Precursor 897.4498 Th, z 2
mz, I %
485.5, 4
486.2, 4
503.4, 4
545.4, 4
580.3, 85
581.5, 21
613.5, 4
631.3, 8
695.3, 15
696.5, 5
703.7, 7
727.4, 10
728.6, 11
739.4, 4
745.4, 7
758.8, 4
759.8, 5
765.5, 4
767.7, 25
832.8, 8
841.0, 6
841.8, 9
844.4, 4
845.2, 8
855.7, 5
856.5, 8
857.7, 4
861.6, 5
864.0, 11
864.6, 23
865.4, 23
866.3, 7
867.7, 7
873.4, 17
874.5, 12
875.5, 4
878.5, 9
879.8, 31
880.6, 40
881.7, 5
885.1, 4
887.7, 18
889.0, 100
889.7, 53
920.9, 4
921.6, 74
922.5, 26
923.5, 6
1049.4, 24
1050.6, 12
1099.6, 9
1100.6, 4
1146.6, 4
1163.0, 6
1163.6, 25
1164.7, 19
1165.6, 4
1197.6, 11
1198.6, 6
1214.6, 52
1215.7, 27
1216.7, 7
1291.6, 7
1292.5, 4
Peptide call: IFGANKNKPEDYQGGR
Confidence: 99%
Modifications: none
Molecular formula: C78H120N24O25
Precursor error: -0.3 ppm
Bond coverage: 8 of 15
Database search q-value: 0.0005
Residues the ladder does not order: G3-N5, P9-E10, Y12-R16
Labelled peaks: 580.3 y5; 921.6 y8; 1214.6 b11; 1215.7 b11 iso1; 922.5 y8 iso1; 1163.6 y10; 767.7 y14^2; 1049.4 y9; 581.5 y5 iso1; 1164.7 y10 iso1; 873.4 b8; 695.3 y6; 874.5 b8 iso1; 1050.6 y9 iso1; 1197.6 b11-NH3; 727.4 b7-H2O; 1099.6 b10; 856.5 b8-NH3; 631.3 b6; 745.4 b7; 1291.6 y11; 841.0 y15^2; 1198.6 b11-NH3 iso1; 855.7 b8-H2O; 696.5 y6 iso1; 1100.6 b10 iso1; 486.2 b5-NH3; 1146.6 y10-NH3; 1292.5 y11 iso1; 613.5 b6-H2O; 503.4 b5

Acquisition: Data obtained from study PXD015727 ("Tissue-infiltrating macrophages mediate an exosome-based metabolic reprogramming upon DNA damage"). The biological material was derived from Mus musculus. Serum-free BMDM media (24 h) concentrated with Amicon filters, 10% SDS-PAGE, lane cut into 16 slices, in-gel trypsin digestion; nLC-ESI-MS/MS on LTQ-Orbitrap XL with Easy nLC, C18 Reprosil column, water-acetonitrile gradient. Sample conditions: run type: fraction series; material: bone marrow-derived macrophage conditioned medium; medium: serum-free medium; time: 24 hours culture; extract: SDS-PAGE gel slices, in-gel trypsin digest. The peptides result from digestion with trypsin. Fragment masses are of low resolution, good to about 0.5 m/z.